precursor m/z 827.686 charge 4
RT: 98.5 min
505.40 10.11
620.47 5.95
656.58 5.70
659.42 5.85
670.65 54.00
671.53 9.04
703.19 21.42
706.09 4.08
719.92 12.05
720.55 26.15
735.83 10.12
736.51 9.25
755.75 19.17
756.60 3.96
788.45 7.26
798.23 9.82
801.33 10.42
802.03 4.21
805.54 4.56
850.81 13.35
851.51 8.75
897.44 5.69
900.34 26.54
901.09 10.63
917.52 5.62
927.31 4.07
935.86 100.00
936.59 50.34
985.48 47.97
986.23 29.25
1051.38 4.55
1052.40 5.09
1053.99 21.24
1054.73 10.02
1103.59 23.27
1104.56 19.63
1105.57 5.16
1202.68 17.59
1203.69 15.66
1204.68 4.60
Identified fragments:
505.40 y2+
620.47 y3+
801.33 y13++
850.81 y14++
900.34 y15++
935.86 y16++
985.48 y17++
1053.99 y18++
703.19 y18+++
798.23 y21+++
659.42 b5+
788.45 b6+
917.52 b7+
1103.59 b9+
1202.68 b10+
670.65 b11++
719.92 b12++
755.75 b13++
1104.56 b9+ 13C
1203.69 b10+ 13C
Sequences that fit:
1. (tmt)-EASAAEEADVHVAVVVRPGNAGLTDDEK(tmt) (very strong)
PTMs: a TMT 6/10/11-plex tag on the N-terminus and a TMT 6/10/11-plex tag on K28 | Formula: C135[13C]8H233N37[15N]2O50 | Intensity explained: 67% | Bonds covered: 12 of 27 | Taxon: Homo sapiens

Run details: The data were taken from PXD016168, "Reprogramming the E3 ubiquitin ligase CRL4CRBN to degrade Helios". The origin of the sample is Homo sapiens. The sample: run type: fraction series; strain: Jurkat; material: cells; health: T-cell acute lymphoblastic leukemia cell line; time: 4 hours; tmt channels: vehicle (DMSO) x3, ALV1 1 µM, ALV2 1 µM; fraction: 20. Protease: trypsin. Run on Orbitrap Fusion Lumos, fragmented with CID. Expect fragment mass errors of up to 0.5 m/z.